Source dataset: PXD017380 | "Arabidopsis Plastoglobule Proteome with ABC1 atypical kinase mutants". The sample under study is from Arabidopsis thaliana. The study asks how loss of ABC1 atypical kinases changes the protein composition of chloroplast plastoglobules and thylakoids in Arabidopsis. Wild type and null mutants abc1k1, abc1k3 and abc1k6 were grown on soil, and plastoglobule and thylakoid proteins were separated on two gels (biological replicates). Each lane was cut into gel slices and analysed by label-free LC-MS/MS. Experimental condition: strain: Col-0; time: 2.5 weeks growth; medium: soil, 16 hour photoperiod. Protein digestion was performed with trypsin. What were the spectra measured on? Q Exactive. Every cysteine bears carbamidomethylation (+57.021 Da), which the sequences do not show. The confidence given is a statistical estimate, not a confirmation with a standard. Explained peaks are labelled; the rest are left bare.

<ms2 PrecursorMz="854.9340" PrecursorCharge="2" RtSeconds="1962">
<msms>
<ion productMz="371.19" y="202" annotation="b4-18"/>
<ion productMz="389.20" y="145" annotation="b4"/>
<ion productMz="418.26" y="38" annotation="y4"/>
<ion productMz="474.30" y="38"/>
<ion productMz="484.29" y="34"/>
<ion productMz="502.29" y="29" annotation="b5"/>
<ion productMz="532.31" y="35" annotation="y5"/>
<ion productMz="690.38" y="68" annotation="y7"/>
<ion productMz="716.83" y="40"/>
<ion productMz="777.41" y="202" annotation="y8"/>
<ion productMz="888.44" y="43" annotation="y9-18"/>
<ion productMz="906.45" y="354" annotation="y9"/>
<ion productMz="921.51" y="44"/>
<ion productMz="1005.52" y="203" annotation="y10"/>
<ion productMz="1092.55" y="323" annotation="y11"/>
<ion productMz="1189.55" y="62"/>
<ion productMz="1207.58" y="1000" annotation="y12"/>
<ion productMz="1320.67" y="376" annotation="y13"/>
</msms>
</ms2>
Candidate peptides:
* TSSLIDSVESGTNATVK: 0.99
Modifications: none
Calculated monoisotopic mass: 1707.8527 Da
Precursor mass error: +0.5 ppm
Matched intensity: 93%
Bond coverage: 9 of 16
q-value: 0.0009